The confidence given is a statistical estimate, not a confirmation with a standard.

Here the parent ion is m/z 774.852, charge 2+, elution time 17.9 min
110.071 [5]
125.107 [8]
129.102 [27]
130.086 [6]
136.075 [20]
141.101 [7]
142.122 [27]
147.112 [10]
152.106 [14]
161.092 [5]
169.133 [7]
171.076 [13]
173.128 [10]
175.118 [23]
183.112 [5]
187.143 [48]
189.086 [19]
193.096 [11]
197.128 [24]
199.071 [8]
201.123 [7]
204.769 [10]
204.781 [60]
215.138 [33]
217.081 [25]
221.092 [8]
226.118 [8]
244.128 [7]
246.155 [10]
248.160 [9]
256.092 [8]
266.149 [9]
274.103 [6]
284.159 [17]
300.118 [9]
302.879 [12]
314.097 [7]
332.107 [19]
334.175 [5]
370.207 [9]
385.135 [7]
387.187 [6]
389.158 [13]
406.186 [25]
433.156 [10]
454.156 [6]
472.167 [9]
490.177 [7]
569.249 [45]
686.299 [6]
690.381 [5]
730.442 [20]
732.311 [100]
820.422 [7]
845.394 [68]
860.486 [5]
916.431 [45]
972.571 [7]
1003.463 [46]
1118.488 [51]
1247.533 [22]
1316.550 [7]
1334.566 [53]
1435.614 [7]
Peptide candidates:
- LTSEDSAIYYC[Carbamidomethyl]AR (prob. 50%)
- LTSEDSALYYC[Carbamidomethyl]AR (prob. 50%)
The I/L forms fit the peaks equally well.
Peaks accounted for for the leading candidate:
136.075 → imm(Y)
161.092 → int TS-CO
171.076 → int TS-H2O
175.118 → y1
187.143 → a2
189.086 → int TS
197.128 → b2-H2O
199.071 → int SE-H2O
215.138 → b2
217.081 → int SE
246.155 → y2
256.092 → int DSA-H2O
274.103 → int DSA
284.159 → b3-H2O
314.097 → int SED-H2O
332.107 → int SED
387.187 → int DSAI
389.158 → y3-NH3
406.186 → y3
433.156 → int TSED
569.249 → y4
686.299 → b7-H2O
732.311 → y5
845.394 → y6
916.431 → y7
1003.463 → y8
1118.488 → y9
1247.533 → y10
1316.550 → y11-H2O
1334.566 → y11
1435.614 → y12

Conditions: The sample under study is from Mus musculus. Experimental condition: genotype: wild type; treatment: IgG control pull-down. Proteins were digested with trypsin. Measured on Q Exactive (HCD).